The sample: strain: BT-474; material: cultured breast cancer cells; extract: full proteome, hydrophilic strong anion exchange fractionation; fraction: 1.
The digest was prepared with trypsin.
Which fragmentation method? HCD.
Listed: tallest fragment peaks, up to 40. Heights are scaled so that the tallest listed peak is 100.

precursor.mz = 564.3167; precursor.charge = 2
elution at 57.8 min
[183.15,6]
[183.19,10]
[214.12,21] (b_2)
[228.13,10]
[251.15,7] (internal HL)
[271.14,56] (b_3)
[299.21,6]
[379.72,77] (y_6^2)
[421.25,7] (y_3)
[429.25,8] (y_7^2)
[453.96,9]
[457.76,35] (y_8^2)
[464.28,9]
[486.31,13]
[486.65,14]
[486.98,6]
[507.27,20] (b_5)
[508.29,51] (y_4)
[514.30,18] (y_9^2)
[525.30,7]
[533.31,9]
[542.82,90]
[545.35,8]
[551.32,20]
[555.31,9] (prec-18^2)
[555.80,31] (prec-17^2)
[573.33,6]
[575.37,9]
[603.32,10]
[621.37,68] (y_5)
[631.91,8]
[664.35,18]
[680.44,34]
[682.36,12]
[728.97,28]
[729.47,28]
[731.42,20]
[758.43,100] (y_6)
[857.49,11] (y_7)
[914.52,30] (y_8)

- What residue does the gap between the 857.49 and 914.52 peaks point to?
  The gap is 57.03, which matches glycine (G), residue mass 57.02.

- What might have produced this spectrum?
  [Carbamyl]-GLGVHLSFVR
P(correct): 99%
Lower-ranked matches: none found

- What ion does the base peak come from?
  m/z 758.43 is y_6: the last 6 residues (HLSFVR), charge 1+.